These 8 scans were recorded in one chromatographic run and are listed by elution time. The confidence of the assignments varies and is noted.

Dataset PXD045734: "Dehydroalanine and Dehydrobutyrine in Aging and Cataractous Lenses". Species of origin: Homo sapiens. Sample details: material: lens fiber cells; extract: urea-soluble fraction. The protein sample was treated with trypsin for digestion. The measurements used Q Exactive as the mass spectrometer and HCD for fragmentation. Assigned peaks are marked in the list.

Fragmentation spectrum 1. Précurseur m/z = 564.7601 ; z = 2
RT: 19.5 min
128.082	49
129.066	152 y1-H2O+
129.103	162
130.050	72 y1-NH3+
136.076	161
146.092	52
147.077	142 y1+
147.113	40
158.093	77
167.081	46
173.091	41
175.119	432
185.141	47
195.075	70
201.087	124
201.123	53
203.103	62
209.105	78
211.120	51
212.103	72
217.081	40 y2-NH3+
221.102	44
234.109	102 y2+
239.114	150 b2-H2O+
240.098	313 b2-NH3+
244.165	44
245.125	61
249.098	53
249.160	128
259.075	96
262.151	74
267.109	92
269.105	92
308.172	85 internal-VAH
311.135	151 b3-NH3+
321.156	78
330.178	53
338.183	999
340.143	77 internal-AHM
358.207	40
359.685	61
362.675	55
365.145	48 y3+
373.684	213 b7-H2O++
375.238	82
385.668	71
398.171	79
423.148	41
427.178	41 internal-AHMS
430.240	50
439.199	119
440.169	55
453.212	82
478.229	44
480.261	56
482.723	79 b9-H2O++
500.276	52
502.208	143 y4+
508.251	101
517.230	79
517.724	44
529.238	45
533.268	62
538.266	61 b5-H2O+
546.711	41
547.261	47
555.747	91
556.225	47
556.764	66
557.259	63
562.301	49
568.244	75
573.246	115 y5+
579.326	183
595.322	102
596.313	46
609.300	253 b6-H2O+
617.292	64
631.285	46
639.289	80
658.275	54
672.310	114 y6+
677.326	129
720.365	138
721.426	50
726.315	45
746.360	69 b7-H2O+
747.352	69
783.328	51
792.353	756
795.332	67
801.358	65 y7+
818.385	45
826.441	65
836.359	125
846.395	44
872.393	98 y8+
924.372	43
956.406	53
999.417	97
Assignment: QQAEVAHMSQ
Estimated confidence: 99%
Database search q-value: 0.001; Protein match: Phakinin (BFSP2, Q13515); Organism: Homo sapiens; Specificity: one end was not made by the enzyme

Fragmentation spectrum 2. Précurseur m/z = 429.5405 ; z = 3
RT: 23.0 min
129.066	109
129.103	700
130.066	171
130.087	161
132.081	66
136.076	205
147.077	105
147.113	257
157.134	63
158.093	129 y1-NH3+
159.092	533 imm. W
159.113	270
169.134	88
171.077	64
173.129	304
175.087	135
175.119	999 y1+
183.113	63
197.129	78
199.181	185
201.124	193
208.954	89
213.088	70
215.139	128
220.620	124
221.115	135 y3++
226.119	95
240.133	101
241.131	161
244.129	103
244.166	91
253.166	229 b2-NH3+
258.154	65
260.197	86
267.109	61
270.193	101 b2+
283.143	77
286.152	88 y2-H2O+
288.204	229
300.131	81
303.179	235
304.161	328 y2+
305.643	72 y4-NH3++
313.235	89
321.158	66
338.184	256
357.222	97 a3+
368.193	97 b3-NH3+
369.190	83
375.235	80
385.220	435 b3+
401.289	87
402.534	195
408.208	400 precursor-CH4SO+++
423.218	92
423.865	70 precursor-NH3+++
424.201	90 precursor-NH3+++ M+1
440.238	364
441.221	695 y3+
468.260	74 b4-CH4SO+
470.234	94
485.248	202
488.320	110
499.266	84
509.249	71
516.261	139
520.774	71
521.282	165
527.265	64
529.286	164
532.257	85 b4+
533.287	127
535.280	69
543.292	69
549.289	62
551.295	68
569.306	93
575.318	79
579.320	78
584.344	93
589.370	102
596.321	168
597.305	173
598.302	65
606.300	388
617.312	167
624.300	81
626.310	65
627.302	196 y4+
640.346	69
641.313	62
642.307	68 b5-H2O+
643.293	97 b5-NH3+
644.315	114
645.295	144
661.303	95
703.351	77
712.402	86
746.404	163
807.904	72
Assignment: IRDM(ox)QWHQ(deam)R
Estimated confidence: 70%
Close rivals: IRDM(ox)Q(deam)WHQR, 20%
Protein match: Beta-crystallin B2 (CRYBB2, P43320); Organism: Homo sapiens

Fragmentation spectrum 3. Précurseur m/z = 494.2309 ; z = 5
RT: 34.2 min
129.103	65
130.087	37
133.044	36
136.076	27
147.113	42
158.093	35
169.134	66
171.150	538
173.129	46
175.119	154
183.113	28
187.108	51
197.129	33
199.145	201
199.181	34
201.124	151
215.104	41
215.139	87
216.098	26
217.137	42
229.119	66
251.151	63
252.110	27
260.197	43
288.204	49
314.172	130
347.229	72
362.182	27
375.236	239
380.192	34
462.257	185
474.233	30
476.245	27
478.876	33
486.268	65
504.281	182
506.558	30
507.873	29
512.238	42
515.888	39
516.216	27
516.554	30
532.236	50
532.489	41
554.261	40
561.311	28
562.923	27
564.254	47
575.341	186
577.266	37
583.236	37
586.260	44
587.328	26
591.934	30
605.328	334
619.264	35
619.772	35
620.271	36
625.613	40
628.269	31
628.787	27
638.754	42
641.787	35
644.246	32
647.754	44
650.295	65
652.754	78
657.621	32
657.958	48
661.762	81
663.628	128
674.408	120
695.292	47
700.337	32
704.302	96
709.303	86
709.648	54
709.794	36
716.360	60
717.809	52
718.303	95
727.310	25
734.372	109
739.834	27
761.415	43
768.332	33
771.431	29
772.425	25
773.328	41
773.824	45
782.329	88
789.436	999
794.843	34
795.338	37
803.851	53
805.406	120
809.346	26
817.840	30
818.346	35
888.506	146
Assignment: unknown

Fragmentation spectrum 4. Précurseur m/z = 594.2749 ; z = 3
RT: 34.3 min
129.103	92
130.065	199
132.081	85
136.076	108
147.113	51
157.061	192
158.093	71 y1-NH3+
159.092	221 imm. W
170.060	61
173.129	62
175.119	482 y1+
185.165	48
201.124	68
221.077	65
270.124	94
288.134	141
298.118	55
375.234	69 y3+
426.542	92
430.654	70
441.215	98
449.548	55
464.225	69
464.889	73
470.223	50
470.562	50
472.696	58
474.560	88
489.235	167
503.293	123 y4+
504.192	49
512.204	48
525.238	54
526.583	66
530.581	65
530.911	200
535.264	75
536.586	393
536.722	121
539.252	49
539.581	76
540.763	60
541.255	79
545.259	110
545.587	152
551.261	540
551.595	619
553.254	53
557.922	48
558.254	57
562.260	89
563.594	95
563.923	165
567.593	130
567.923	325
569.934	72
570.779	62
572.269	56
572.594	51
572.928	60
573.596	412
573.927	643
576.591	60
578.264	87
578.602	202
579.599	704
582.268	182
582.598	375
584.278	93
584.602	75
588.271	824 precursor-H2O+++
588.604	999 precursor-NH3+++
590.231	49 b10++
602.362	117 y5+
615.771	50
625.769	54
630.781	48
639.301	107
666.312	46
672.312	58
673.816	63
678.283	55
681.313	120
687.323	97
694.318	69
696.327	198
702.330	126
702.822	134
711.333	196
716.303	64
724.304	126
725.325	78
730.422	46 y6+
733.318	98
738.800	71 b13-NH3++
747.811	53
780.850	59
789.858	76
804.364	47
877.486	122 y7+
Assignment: EWGSHAPTFQVQSIR, carrying a calcium ion in place of two protons (+37.947 Da) at an undetermined site
Estimated confidence: 40%
Close rivals: something else, 60%

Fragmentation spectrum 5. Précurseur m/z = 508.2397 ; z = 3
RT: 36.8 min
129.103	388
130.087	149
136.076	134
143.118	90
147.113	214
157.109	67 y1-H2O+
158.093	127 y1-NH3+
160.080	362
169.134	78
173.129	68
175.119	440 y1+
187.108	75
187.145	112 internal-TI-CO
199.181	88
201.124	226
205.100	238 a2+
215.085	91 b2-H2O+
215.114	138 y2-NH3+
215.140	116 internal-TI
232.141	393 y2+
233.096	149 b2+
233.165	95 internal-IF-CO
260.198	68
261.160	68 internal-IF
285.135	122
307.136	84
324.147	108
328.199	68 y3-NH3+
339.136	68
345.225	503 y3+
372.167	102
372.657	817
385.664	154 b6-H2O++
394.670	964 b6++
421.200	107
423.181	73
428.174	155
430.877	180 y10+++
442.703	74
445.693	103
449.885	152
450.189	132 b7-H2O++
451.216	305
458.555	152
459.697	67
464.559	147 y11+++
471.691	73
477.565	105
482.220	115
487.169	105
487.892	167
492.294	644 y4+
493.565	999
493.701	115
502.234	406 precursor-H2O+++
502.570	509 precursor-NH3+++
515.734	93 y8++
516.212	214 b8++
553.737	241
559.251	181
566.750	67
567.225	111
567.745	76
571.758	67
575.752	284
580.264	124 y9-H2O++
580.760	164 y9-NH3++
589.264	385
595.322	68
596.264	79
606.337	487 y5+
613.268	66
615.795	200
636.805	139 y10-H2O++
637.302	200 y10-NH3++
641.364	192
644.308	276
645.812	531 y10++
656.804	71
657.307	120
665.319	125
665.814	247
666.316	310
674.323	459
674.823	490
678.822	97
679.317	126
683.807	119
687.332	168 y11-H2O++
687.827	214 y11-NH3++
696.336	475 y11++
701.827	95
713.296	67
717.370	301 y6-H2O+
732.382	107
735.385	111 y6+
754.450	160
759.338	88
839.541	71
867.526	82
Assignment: MTIFEKENFIGR with a calcium ion in place of two protons (+37.947 Da) (unlocalised)
Estimated confidence: 90%
Protein match: Beta-crystallin A3 (CRYBA1, P05813); Organism: Homo sapiens

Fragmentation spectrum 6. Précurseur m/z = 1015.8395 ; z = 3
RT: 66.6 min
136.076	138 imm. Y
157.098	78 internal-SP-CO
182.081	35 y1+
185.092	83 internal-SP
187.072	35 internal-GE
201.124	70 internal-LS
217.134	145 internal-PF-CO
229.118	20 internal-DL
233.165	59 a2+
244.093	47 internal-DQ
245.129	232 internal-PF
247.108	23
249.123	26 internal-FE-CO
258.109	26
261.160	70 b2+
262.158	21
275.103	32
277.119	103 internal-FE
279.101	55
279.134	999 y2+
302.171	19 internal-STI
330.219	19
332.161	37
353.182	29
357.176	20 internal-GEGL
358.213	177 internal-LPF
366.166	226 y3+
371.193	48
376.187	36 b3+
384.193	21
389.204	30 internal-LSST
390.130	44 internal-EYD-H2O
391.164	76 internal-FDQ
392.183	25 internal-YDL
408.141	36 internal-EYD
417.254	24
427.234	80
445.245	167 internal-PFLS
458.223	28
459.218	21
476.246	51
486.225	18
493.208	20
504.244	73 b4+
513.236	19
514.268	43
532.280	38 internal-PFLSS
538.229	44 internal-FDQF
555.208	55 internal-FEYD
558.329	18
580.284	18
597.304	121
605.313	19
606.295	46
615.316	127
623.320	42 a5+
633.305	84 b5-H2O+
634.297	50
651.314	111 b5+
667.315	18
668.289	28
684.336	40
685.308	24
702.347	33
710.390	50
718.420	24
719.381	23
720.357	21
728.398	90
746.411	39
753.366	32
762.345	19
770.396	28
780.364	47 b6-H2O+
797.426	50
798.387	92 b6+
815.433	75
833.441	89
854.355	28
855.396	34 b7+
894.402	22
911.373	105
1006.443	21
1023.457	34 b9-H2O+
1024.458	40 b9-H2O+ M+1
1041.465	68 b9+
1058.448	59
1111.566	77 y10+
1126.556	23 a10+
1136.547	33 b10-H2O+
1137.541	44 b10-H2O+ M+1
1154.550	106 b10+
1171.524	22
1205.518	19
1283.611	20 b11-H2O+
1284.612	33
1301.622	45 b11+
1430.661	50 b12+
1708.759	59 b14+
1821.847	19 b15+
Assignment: LFDQFFGEGLFEYDLLPFLSSTISPY
Estimated confidence: 90%
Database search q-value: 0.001; Protein match: Alpha-crystallin A chain (CRYAA, P02489); Organism: Homo sapiens; Specificity: one end was not made by the enzyme

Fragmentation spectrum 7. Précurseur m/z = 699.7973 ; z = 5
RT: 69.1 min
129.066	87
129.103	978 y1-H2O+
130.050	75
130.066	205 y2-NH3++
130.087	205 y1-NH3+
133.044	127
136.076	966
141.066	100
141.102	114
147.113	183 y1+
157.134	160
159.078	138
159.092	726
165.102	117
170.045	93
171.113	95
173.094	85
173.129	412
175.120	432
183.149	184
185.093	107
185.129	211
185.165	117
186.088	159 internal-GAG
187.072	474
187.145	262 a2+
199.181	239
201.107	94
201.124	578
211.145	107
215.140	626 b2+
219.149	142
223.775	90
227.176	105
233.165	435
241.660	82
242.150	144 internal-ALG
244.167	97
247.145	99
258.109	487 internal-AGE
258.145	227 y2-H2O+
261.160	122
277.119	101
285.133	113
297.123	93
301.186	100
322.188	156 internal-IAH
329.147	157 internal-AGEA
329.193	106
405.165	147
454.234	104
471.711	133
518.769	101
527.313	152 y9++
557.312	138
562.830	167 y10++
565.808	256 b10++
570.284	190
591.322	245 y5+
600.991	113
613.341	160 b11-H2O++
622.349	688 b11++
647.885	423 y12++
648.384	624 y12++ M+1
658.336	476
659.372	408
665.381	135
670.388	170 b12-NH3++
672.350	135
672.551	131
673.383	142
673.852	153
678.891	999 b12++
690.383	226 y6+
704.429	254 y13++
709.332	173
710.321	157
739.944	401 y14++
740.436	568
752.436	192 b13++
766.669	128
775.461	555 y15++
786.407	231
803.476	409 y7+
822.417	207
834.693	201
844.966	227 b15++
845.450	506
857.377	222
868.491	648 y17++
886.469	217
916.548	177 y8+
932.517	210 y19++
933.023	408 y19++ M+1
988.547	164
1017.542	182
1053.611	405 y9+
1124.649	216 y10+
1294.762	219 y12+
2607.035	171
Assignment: ITKN(deam)KLSDQTILFQGAGEAALGIAHLIVMALEK
Estimated confidence: 75%
Close rivals: ITKNKLSDQ(deam)TILFQGAGEAALGIAHLIVMALEK, 15%
Protein match: NADP-dependent malic enzyme (ME1, P48163); Organism: Homo sapiens

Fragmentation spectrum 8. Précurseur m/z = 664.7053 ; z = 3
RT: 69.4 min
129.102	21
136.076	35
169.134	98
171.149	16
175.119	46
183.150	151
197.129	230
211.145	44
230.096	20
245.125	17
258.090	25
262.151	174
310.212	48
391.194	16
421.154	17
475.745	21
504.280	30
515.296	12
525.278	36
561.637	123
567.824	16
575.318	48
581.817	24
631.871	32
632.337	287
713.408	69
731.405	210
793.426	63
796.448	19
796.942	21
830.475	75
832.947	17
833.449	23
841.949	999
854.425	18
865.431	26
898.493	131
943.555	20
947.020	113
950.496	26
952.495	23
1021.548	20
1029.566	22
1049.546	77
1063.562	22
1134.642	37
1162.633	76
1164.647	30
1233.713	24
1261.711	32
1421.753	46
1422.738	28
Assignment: unidentified